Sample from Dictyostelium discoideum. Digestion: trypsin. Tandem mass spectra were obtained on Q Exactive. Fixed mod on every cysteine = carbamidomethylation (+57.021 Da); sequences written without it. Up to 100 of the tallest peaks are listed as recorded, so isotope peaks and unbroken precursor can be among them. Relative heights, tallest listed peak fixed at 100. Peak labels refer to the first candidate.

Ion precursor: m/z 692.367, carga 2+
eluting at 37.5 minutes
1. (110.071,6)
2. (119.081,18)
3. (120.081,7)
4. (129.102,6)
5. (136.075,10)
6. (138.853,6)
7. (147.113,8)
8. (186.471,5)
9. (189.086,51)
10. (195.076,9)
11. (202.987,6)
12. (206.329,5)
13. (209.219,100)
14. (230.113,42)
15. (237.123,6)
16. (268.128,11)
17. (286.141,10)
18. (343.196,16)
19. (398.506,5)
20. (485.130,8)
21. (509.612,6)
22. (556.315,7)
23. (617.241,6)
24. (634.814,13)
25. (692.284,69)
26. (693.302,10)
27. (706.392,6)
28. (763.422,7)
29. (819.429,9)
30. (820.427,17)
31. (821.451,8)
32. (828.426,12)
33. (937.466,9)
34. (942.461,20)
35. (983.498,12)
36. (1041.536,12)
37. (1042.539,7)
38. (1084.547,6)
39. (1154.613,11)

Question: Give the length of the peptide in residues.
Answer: 12 residues.

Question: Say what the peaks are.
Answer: 120.081 (F immonium); 129.102 (y1-H2O+); 136.075 (Y immonium); 147.113 (y1+); 230.113 (b2+); 343.196 (b3+); 556.315 (b5+); 828.426 (b8+); 942.461 (y8+); 1041.536 (y9+); 1042.539 (y9+ iso1); 1154.613 (y10+)

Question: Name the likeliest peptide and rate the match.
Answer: TQLVNGTNYFVK (99%)

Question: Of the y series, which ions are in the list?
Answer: y1, y8, y9 and y10.

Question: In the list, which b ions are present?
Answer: b2, b3, b5 and b8.

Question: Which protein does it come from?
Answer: Cystatin-A2 (cpiB, Q65YR7), residues 46 to 57.

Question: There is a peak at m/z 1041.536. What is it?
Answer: Peak m/z 1041.536 -> y9+: the last 9 residues (VNGTNYFVK), charge 1+.